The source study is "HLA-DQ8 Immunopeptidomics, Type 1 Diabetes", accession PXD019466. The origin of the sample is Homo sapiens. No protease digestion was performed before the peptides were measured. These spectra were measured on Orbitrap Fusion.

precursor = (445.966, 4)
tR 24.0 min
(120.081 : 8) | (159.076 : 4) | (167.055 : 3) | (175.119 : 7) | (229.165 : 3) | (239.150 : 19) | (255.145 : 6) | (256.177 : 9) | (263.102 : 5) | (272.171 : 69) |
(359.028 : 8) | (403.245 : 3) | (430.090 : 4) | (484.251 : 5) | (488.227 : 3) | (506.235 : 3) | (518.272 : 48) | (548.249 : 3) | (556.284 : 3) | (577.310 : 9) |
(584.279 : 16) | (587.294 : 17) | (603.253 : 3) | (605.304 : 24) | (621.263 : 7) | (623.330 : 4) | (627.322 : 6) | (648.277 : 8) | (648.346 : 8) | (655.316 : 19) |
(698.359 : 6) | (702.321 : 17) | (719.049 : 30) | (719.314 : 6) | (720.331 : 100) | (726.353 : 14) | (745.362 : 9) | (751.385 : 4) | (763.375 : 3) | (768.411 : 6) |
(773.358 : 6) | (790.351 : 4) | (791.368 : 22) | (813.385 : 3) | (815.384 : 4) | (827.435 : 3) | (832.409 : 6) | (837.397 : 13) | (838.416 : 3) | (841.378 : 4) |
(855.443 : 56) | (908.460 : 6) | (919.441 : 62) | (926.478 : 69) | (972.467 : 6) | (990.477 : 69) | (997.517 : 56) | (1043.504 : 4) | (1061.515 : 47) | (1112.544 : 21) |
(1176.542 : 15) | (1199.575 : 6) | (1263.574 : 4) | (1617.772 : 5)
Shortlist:
1. VRFDSDAASQRM(ox)EPR - high
PTMs: oxidation on M12 | Calculated monoisotopic mass: 1779.8322 Da | Bond coverage: 11 of 14 | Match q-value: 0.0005 | Species: Homo sapiens | Stretches of unproven order: V1-R2, Q10-R11, M12-E13
Fragment ions: 120.081: b2-NH3 2+ | 159.076: int. AS | 175.119: y1 | 239.150: b2-NH3 | 255.145: y2-NH3 | 256.177: b2 | 263.102: int. FD | 272.171: y2 | 403.245: b3 | 484.251: y4-CH4SO | 506.235: int. RFDS | 518.272: b4 | 548.249: y4 | 577.310: a5 | 587.294: b5-H2O | 605.304: b5 | 702.321: b6-H2O | 720.331: b6 | 763.375: a7 | 768.411: y6-CH4SO | 773.358: b7-H2O | 791.368: b7 | 815.384: y6-NH3 | 832.409: y6 | 855.443: y7-CH4SO | 919.441: y7 | 926.478: y8-CH4SO | 972.467: y8-H2O | 990.477: y8 | 997.517: y9-CH4SO | 1043.504: y9-H2O | 1061.515: y9 | 1112.544: y10-CH4SO | 1176.542: y10 | 1199.575: y11-CH4SO | 1263.574: y11 | 1617.772: y14-CH4SO